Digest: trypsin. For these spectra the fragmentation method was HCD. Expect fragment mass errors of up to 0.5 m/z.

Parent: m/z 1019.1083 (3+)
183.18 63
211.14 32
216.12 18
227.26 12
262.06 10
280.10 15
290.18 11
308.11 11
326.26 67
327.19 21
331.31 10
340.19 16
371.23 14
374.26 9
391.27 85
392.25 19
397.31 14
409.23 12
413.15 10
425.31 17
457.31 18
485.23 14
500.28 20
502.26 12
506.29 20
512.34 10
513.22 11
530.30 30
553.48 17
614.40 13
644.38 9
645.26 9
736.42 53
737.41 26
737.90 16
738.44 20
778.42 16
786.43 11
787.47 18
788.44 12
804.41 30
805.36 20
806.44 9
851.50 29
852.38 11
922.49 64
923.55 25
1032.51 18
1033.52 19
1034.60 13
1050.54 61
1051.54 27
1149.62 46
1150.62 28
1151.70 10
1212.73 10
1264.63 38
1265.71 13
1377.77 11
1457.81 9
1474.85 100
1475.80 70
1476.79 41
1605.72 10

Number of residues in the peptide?
It contains 26 residues.

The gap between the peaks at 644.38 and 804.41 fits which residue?
Delta = 160.03; match: cysteine (C) with carbamidomethylation (residue mass 160.03).

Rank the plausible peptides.
TNTNVNC[Carbamidomethyl]PIEC[Carbamidomethyl]FMPLDVQADTEDSRE
Est. probability: 99%

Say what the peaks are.
1474.85 is y13, 391.27 is y3, 1475.80 is y13 isotope, 922.49 is y8, 1050.54 is y9, 736.42 is y6, 1149.62 is y10, 1264.63 is y11, 804.41 is b7, 530.30 is b5, 851.50 is y7, 1150.62 is y10 isotope, 1051.54 is y9 isotope, 737.41 is y6 isotope, 923.55 is y8 isotope, 506.29 is y4, 805.36 is b7 isotope, 1033.52 is y9-NH3, 392.25 is y3 isotope, 216.12 is b2, 1032.51 is y9-H2O, 787.47 is b7-NH3, 737.90 is y13++, 1265.71 is y11 isotope, 1034.60 is y9-NH3 isotope, 852.38 is y7 isotope, 786.43 is b7-H2O, 1377.77 is y12, 1605.72 is y14, 512.34 is b5-H2O, 374.26 is y3-NH3, 644.38 is b6

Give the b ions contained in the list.
b2, b5, b6 and b7.